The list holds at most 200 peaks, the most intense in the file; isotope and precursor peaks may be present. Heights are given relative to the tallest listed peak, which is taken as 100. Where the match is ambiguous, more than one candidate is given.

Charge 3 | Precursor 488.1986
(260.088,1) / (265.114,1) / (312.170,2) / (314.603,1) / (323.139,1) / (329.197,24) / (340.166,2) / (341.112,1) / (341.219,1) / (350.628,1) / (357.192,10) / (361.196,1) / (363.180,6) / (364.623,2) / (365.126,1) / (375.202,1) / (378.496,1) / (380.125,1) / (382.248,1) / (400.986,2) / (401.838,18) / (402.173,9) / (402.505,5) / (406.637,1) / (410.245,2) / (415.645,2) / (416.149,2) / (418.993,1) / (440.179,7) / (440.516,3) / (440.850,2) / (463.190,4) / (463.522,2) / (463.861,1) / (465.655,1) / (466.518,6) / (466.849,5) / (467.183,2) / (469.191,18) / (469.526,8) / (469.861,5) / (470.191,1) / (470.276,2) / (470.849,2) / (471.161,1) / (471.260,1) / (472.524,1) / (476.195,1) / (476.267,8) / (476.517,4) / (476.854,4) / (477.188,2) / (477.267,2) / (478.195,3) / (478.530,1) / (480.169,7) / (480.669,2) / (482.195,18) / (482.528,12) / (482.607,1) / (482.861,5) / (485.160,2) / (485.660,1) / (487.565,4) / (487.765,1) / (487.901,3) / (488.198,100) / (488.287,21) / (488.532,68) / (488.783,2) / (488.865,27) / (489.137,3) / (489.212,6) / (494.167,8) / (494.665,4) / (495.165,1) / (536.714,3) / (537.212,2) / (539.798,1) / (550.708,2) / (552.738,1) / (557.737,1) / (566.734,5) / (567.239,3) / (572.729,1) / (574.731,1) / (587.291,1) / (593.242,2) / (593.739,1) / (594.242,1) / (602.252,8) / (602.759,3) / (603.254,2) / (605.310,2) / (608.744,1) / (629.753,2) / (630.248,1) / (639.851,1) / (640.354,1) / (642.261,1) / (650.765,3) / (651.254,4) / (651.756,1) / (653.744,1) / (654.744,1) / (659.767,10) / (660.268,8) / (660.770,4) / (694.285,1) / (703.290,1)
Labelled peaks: b3 = 260.09 | y3 = 363.18 | y11^3+ = 401.84 | y11^3+ isotope = 402.17 | y11^3+ 2nd isotope = 402.51 | y12^3+ = 440.18 | y12^3+ isotope = 440.52 | y12^3+ 2nd isotope = 440.85 | y13^3+ = 469.19 | y13^3+ isotope = 469.53 | y13^3+ 2nd isotope = 469.86 | y13^3+ 3rd isotope = 470.19 | y4 = 476.27 | prec-H2O^3+ = 482.20 | prec-H2O^3+ isotope = 482.53 | prec-H2O^3+ 2nd isotope = 482.86 | prec^3+ = 488.20 | prec^3+ isotope = 488.53 | prec^3+ 2nd isotope = 488.87 | y10^2+ = 566.73 | y10^2+ isotope = 567.24 | y11-H2O^2+ = 593.24 | y11-H2O^2+ isotope = 593.74 | y11-H2O^2+ 2nd isotope = 594.24 | y11^2+ = 602.25 | y11^2+ isotope = 602.76 | y12-H2O^2+ = 650.77 | y12-NH3^2+ = 651.25 | y12-NH3^2+ isotope = 651.76 | y12^2+ = 659.77 | y12^2+ isotope = 660.27 | y12^2+ 2nd isotope = 660.77
First choice: GSDAGMVMAELMGR + a calcium ion in place of two protons (+37.947 Da) (site open)
Certainty: very low, 25%
Could also be: n/a

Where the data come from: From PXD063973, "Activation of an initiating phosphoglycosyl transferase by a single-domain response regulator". Species sampled: Myxococcus xanthus DK 1622. The study asks how the phosphorylated single-domain response regulator EpsW activates exopolysaccharide biosynthesis in Myxococcus xanthus. It compares whole-cell proteomes of an epsW deletion mutant and wild type, and uses MiniTurbo proximity labelling (mTurbo-EpsW versus an sfGFP-mTurbo control) in wild type, difE and difD difG mutant backgrounds to find EpsW interaction partners. Recorded for this sample: strain: DK1622 background; material: cells. The peptides come from proteins digested with trypsin. Fragmentation by HCD; spectra measured on Orbitrap Exploris 480.